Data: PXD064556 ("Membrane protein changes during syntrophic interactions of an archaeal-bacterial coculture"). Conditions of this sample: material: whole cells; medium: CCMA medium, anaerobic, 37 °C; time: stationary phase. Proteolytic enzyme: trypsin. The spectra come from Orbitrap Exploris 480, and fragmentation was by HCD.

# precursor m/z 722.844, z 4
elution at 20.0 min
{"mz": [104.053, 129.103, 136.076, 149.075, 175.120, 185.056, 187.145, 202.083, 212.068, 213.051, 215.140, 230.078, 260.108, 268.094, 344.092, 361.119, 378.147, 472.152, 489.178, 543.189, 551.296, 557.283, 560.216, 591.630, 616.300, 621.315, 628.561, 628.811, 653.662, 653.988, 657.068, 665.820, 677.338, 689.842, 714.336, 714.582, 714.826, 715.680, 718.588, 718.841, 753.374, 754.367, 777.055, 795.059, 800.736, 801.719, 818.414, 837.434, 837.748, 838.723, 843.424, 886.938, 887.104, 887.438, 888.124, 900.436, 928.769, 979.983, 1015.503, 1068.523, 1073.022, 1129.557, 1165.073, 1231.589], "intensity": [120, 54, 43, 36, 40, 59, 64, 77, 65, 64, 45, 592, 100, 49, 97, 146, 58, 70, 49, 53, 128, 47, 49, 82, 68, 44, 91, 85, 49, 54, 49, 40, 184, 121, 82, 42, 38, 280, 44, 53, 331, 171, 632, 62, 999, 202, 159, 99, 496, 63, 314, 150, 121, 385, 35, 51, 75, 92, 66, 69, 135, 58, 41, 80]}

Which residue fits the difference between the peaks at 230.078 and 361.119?
The gap equals 131.041 and corresponds to methionine (M), which has a residue mass of 131.040.

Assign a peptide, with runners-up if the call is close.
DNMQAAIDAWHKEHQGRPHDAAAYR (0.99)

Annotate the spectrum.
800.736 -> y21+++, 777.055 -> y20+++, 230.078 -> b2+, 753.374 -> y19+++, 843.424 -> y22+++, 715.680 -> y18+++, 677.338 -> y17+++, 754.367 -> y13++, 818.414 -> y14++, 886.938 -> y15++, 361.119 -> b3+, 1073.022 -> y18++, 551.296 -> y5+, 689.842 -> y12++, 887.104 -> y23+++, 104.053 -> imm M, 260.108 -> internal-MQ, 344.092 -> b3-NH3+, 979.983 -> y16++, 591.630 -> y15+++, 202.083 -> a2+, 472.152 -> b4-NH3+, 1015.503 -> y17++, 212.068 -> b2-H2O+, 213.051 -> b2-NH3+, 1129.557 -> y19++, 543.189 -> b5-NH3+, 718.841 -> precursor-NH3++++ isotope, 900.436 -> y8+, 489.178 -> b4+, 560.216 -> b5+, 653.662 -> y16+++, 557.283 -> y10++, 621.315 -> y11++, 718.588 -> precursor-NH3++++, 136.076 -> imm Y, 1165.073 -> y20++, 175.120 -> y1+

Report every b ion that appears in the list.
b2, b3, b4 and b5.

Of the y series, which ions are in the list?
y1, y5, y8, y10, y11, y12, y13, y14, y15, y16, y17, y18, y19, y20, y21, y22 and y23.